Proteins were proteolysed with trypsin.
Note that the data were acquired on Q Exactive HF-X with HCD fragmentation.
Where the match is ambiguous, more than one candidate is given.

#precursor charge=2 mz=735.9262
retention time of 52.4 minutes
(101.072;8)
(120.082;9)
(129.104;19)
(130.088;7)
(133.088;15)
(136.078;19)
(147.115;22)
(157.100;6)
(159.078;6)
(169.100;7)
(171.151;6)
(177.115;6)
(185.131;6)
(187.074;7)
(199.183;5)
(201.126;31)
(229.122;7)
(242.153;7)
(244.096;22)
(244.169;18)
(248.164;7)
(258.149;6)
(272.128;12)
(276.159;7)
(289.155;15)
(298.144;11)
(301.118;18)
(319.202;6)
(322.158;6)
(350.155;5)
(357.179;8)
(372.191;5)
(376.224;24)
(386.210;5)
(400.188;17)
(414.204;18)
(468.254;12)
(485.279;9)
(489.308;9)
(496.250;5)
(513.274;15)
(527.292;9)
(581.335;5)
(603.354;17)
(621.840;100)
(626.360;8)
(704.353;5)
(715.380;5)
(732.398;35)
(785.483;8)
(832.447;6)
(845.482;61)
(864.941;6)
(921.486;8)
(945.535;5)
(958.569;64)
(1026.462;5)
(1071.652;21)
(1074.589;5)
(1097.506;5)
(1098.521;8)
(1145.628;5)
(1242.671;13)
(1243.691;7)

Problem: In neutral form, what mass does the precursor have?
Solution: 1469.838 Da, from (m/z − 1.00728) × 2.

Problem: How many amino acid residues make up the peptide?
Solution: It has 14 residues.

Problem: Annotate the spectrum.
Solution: 147.115 = y1 | 248.164 = y2 | 319.202 = y3 | 376.224 = y4 | 489.308 = y5 | 603.354 = y6 | 732.398 = y7 | 845.482 = y8 | 958.569 = y9 | 1071.652 = y10 | 157.100 = b2 | 272.128 = b3 | 400.188 = b4 | 513.274 = b5 | 626.360 = b6 | 130.088 = y1-17 | 496.250 = b5-17 | 129.104 = a2 | 372.191 = a4 | 485.279 = a5 | 242.153 = int. QL | 244.096 = int. DQ | 301.118 = int. GDQ | 357.179 = int. DQL | 414.204 = int. GDQL | 101.072 = immonium Q

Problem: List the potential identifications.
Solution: VGDQLLLENIGATK - fairly confident
Another precursor seems to contribute: DIPAELKDLAEEK (2+, m/z 735.90): 229.122 = b2 | 276.159 = y2 | 704.353 = y6 | 832.447 = y7 | 945.535 = y8 | 1074.589 = y9 | 1242.671 = y11